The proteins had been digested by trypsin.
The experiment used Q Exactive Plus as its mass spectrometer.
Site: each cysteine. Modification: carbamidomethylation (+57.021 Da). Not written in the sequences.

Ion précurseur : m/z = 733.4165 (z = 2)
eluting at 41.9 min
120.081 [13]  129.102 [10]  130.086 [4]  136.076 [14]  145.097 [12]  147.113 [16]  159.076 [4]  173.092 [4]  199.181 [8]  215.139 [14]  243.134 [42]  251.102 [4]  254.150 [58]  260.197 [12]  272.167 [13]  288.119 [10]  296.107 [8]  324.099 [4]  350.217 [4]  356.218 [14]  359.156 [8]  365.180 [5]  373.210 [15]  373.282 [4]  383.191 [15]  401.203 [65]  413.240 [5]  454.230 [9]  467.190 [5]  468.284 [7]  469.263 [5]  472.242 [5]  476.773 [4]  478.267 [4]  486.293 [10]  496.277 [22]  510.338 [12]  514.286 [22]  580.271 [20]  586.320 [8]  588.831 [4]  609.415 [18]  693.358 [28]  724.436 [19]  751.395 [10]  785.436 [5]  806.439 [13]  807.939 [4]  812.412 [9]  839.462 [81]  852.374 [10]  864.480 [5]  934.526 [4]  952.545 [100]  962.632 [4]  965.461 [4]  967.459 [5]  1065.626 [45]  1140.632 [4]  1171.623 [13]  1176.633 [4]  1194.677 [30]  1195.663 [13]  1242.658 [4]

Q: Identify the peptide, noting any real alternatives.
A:
1) GTIEIIN[Deamidated]DVHILK | 99%

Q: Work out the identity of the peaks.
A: 147.113 y1 +K, 260.197 y2 +L, 373.282 y3 +I, 510.338 y4 +H, 724.436 y6 +DV, 839.462 y7 +N[Deamidated], 952.545 y8 +I, 476.773 y8^2, 1065.626 y9 +I, 1194.677 y10 +E, 159.076 b2 +GT, 401.203 b4 +IE, 514.286 b5 +I, 129.102 y1-H2O, 130.086 y1-NH3, 934.526 y8-H2O, 588.831 y10-H2O^2, 254.150 b3-H2O, 383.191 b4-H2O, 496.277 b5-H2O, 373.210 a4, 486.293 a5, 215.139 int TI, 243.134 int IE, 350.217 int VHI, 356.218 int IEI, 467.190 int N[Deamidated]DVH

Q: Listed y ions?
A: y1, y2, y3, y4, y6, y7, y8, y9 and y10.

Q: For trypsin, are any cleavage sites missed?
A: None present.

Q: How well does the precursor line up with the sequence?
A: That is an error of -0.2 ppm, since the calculated m/z is 733.4167.